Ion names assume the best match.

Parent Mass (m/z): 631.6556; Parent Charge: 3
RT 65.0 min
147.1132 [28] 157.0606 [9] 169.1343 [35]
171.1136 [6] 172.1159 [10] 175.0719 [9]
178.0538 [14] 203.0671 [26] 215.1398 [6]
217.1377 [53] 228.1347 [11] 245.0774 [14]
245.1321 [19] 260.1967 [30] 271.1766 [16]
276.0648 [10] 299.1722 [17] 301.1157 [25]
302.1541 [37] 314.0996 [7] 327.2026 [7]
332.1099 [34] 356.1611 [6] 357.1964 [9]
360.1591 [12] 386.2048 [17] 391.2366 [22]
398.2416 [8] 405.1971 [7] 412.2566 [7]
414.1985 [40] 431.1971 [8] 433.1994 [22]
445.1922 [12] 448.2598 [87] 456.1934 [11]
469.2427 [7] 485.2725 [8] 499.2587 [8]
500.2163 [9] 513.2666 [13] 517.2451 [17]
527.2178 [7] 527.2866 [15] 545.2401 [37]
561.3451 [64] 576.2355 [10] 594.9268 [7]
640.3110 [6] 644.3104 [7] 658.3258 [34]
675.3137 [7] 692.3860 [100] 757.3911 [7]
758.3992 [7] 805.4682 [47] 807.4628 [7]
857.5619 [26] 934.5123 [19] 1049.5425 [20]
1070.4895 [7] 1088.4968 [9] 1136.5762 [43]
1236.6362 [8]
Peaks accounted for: y1 147.1132, y2 260.1967, y3 391.2366, y4 448.2598, y5 561.3451, y6 692.3860, y7 805.4682, y8 934.5123, y9 1049.5425, y10 1136.5762, b2 245.1321, b3 360.1591, b4 431.1971, b6 545.2401, b7 658.3258, b8 757.3911, b11 1088.4968, y15-H2O^2 758.3992, b7-H2O 640.3110, b11-H2O 1070.4895, a2 217.1377, a6 517.2451, internal GL 171.1136, internal SD-CO 175.0719, internal SD 203.0671, internal GGL 228.1347, internal DE 245.0774, internal AGGL 299.1722, internal DAGG 301.1157, internal MIG 302.1541, internal SDE-H2O 314.0996, internal GGLV 327.2026, internal SDE 332.1099, internal SDEI 445.1922
Ranking:
1. IMDAGGLVSDEIMIGMIK - 99%
Molecular formula: C81H141N19O26S3; Calculated monoisotopic mass: 1891.9457 Da; Explained intensity: 71%; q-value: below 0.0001; Source protein: Adenylate kinase (ADK1, A0A2H3H241); Protein positions: 90-107; Species: Gibberella zeae

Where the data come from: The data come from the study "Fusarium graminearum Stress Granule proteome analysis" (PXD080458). The sample analysed here came from Fusarium graminearum. Sample details: extract: stress granule-enriched fraction. Proteins were cut into peptides with trypsin. The instrument used was Q Exactive.